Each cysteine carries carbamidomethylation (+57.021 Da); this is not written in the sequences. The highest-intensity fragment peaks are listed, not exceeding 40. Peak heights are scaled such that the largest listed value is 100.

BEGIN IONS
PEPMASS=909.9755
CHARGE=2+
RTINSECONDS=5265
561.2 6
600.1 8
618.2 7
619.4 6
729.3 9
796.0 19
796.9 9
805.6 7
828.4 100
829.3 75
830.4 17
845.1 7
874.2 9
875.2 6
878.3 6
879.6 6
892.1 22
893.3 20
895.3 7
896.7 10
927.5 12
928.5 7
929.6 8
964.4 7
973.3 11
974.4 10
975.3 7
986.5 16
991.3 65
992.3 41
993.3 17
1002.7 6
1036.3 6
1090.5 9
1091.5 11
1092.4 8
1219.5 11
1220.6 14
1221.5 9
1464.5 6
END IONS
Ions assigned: 561.2 (y5), 618.2 (y6), 828.4 (y8), 927.5 (y9), 1090.5 (y10), 1219.5 (y11), 796.0 (y14^2), 600.1 (b5), 729.3 (b6), 892.1 (b7), 991.3 (b8), 874.2 (b7-H2O), 973.3 (b8-H2O), 928.5 (y9 isotope), 992.3 (b8 isotope)
Interpretation: DIQGWEYVPLGPFLGK - 0.90
Modified residues: none | Molecular formula: C88H127N19O23 | Bond coverage: 7 of 15 | Observed mass: 1817.936 Da

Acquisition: The proteins underwent trypsin digestion. MS/MS fragmentation: CID. Low-resolution MS/MS; allow 0.5 m/z on fragment masses.